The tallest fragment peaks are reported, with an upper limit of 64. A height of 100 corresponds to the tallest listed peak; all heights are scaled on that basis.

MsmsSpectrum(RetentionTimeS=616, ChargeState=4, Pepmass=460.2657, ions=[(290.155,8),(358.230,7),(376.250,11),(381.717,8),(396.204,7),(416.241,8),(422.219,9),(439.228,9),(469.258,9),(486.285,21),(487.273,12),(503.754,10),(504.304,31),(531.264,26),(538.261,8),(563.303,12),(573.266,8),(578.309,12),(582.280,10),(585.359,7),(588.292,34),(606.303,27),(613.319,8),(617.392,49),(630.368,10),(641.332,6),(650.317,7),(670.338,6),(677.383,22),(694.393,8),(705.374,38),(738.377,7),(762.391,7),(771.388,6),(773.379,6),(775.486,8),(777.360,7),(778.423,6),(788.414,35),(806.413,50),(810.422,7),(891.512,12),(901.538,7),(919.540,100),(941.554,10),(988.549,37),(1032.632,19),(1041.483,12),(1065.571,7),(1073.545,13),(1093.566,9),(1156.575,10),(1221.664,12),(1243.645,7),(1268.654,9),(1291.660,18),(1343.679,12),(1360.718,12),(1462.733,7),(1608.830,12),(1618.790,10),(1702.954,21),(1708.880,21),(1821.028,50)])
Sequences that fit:
* HRQPSVTISSKIQKTK | 99%
Molecular formula: C79H140N26O24
Mass error: -10.7 ppm
Cleavages seen: 9 of 15
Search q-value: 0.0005
From protein: Neurofilament medium polypeptide (Nefm, P12839)
Taxon: Rattus norvegicus
Neutral mass: 1837.034 Da
Order not shown by the fragments: H1-Q3, P4-S5, K14-K16
Assigned peaks:
358.230,y3-H2O
376.250,y3
416.241,internal ISSK
422.219,b3
486.285,y4-H2O
487.273,y4-NH3
504.304,y4
578.309,a5
588.292,b5-H2O
606.303,b5
617.392,y5
677.383,a6
705.374,b6
778.423,a7
788.414,b7-H2O
806.413,b7
901.538,y8-H2O
919.540,y8
988.549,b9-H2O
1032.632,y9
1065.571,a10
1093.566,b10
1221.664,b11

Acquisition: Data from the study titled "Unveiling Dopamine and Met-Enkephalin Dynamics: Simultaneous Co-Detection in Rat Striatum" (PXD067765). Source organism: Rattus norvegicus. Sample details: material: striatal slice releasate; extract: C18 microbead capture. Sample preparation did not include digestion with a protease. What were the spectra measured on? timsTOF Pro 2.